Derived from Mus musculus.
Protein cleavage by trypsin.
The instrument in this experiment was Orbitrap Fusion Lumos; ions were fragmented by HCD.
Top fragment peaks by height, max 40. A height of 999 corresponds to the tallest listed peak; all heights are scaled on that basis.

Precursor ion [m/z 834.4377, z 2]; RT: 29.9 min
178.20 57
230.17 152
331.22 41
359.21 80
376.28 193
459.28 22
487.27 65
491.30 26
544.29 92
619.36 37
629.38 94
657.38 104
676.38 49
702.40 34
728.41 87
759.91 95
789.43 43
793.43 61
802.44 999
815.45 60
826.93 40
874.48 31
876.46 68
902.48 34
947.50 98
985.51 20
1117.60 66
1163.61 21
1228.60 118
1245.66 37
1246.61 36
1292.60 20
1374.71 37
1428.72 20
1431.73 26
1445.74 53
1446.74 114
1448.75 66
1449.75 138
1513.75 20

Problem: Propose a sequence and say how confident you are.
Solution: (tmt)-EQGIASSM(ox)QDK(tmt)
P(correct): 99%
Next best: nothing close

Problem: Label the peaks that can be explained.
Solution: tag ion (230.17); a1+ (331.22); b1+ (359.21); y1+ (376.28); a2+ (459.28); b2+ (487.27); y2+ (491.30); b3+ (544.29); y3+ (619.36); a4+ (629.38); b4+ (657.38); y4-CH4SO+ (702.40); b5+ (728.41); y5-CH4SO+ (789.43); prec-CH4SO++ (802.44); b6+ (815.45); a7+ (874.48); y6-CH4SO+ (876.46); b7+ (902.48); y7-CH4SO+ (947.50); b8-CH4SO+ (985.51); y9-CH4SO+ (1117.60); b10-CH4SO+ (1228.60); y10-CH4SO+ (1245.66); b10+ (1292.60)

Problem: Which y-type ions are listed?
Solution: y1, y2 and y3.

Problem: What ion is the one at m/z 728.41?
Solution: It is b5+ at m/z 728.41: the first 5 residues (EQGIA), charge 1+.